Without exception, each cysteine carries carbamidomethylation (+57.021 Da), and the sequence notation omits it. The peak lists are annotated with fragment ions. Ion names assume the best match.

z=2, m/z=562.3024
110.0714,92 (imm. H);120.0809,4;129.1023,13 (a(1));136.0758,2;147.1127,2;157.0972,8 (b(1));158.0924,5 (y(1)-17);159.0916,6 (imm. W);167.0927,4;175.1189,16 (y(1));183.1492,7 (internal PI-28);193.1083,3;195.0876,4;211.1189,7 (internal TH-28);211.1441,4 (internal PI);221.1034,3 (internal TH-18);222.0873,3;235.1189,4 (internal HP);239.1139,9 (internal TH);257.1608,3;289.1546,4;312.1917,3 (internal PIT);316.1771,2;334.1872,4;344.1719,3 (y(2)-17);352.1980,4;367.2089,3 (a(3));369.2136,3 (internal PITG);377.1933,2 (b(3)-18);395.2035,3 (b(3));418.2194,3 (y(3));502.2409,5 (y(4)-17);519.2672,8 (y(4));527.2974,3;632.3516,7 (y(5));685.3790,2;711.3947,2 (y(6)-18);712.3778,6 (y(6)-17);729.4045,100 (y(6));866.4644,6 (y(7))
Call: [Carbamyl]-LTHPITGWR [firm]
PTMs: carbamylation on the N-terminus
Formula: C51H78N16O13
Theoretical neutral mass: 1122.5934 Da
Mass error: -2.8 ppm
From protein: Lysophosphatidylcholine acyltransferase 2 (LPCAT2, Q7L5N7)
Protein's organism: Homo sapiens

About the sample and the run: Sample source (organism): Homo sapiens. Experimental condition: clinical group: histologically normal; time: adult; material: monocytes; extract: basic reversed-phase peptide fractionation; method: basic reversed-phase fractionation, LTQ Orbitrap Velos; fraction: 17. The digesting enzyme was trypsin. The experiment used HCD for fragmentation.